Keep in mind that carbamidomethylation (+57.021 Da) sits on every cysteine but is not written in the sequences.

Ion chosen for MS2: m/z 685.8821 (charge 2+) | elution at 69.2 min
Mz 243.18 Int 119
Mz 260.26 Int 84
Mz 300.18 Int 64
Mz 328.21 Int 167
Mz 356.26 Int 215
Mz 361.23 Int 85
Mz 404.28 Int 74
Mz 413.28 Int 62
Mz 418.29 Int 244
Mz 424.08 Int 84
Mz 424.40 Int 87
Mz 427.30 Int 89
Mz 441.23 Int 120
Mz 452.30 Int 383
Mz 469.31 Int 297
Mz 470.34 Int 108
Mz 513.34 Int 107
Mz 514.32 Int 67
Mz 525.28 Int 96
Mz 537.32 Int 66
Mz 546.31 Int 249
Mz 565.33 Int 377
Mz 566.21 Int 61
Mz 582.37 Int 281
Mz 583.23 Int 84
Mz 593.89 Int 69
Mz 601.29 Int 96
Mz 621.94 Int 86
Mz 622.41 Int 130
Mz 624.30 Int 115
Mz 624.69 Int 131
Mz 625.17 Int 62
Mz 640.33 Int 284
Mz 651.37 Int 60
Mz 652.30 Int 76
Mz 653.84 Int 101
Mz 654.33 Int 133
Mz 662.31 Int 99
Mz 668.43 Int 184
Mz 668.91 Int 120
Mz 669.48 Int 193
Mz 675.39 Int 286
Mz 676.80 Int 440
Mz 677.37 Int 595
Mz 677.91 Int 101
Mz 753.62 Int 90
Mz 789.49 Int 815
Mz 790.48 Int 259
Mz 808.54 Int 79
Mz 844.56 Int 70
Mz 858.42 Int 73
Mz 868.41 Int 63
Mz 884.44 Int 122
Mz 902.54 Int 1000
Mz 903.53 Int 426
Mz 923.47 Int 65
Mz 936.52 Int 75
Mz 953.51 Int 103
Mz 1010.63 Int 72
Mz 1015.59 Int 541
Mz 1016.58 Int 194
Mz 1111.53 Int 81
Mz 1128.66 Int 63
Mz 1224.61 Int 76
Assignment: AGNLLLNEQGTIK, 99%
Elemental formula: C59H103N17O20 | Theoretical neutral mass: 1369.7565 Da | Precursor mass error: -5.0 ppm | Intensity explained: 65% | Cleavages seen: 11 of 12 | Measured neutral mass: 1369.750 Da | Order not fixed by the main ion series: A1-G2
Fragment ions: 902.54: y8, 789.49: y7, 677.37: prec-H2O(2+), 1015.59: y9, 903.53: y8 M+1, 565.33: y10(2+) or b6-NH3, 469.31: b5, 675.39: y6, 582.37: b6, 790.48: y7 M+1, 546.31: y5, 418.29: y4, 356.26: b4, 1016.58: y9 M+1, 668.43: a7, 328.21: a4, 441.23: a5, 243.18: b3, 470.34: b5 M+1, 953.51: b9, 621.94: y11(2+), 361.23: y3, 583.23: b6 M+1, 260.26: y2, 1111.53: b11, 808.54: b8-NH3, 1224.61: b12, 936.52: b9-NH3, 1010.63: b10, 1128.66: y10

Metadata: Organism: Prymnesium parvum. Sample details: strain: 12B1; material: lyophilized cell pellet; extract: tryptic peptides (urea/SDS lysate). The protease used was trypsin. Fragmentation by CID; spectra measured on Orbitrap Fusion. Fragment tolerance: 0.5 m/z.